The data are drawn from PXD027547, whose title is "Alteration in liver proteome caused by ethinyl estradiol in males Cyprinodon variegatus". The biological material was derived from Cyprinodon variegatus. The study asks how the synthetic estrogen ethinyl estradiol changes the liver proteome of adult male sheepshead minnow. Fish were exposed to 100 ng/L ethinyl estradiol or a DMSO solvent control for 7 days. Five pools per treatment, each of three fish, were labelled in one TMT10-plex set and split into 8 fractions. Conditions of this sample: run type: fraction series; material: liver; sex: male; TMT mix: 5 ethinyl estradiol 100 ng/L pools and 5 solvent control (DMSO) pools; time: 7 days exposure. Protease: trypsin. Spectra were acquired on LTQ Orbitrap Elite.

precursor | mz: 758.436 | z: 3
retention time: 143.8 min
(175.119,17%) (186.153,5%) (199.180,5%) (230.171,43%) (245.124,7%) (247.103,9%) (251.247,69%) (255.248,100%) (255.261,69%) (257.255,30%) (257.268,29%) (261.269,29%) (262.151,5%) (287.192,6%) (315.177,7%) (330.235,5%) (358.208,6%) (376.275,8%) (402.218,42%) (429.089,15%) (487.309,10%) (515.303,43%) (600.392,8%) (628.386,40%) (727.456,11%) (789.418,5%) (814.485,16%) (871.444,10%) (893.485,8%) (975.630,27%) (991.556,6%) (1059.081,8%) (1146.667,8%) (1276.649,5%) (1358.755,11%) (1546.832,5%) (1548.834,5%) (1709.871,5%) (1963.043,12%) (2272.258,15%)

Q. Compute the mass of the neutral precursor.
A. The expression (m/z − 1.00728) × 3 evaluates to 2272.286 Da.

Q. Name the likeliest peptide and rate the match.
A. (tmt)-GDIIVSTPDK(tmt)WDILSR
Match confidence: 99%

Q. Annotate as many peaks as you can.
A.
175.119,y1
230.171,intact tag
245.124,y2-NH3
262.151,y2
287.192,b1
358.208,y3-NH3
402.218,b2
487.309,a3
515.303,b3
600.392,a4
628.386,b4
727.456,b5
789.418,y6
814.485,b6
871.444,internal-PDK(tmt)WD
893.485,b12++
1146.667,y7
1358.755,y9
1546.832,y11

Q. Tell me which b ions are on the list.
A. b1, b2, b3, b4, b5, b6 and b12.

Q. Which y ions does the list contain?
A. y1, y2, y6, y7, y9 and y11.

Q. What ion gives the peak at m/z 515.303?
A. Identity of m/z 515.303: b3 - the first 3 residues (GDI), charge 1+.